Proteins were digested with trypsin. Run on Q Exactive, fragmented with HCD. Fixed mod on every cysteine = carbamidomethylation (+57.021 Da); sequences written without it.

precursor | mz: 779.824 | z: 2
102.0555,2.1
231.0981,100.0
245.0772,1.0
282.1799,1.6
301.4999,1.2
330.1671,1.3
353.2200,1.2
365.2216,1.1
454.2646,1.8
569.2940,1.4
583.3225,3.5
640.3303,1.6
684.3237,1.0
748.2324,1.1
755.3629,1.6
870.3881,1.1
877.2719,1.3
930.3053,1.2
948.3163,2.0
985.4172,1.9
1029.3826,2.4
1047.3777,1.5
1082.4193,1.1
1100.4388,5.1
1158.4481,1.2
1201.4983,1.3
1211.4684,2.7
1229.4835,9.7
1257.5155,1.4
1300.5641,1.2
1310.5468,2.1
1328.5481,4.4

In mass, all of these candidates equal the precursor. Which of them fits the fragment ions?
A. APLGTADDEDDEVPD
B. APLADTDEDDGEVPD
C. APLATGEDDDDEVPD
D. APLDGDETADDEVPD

It's C: APLATGEDDDDEVPD. Count of matched b and y ions: 8 for A, 9 for B, 12 for C and 8 for D.

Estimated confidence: 0.99
Fragment ions: {"y2": 231.0981, "y3": 330.1671, "b3": 282.1799, "b4": 353.2200, "b5": 454.2646, "b7": 640.3303, "b8": 755.3629, "b9": 870.3881, "b10": 985.4172, "b11": 1100.4388, "b12": 1229.4835, "b13": 1328.5481, "b11-H2O": 1082.4193, "b12-H2O": 1211.4684, "b13-H2O": 1310.5468, "a13": 1300.5641, "int. ED": 245.0772, "int. PLATGE": 569.2940, "imm E": 102.0555}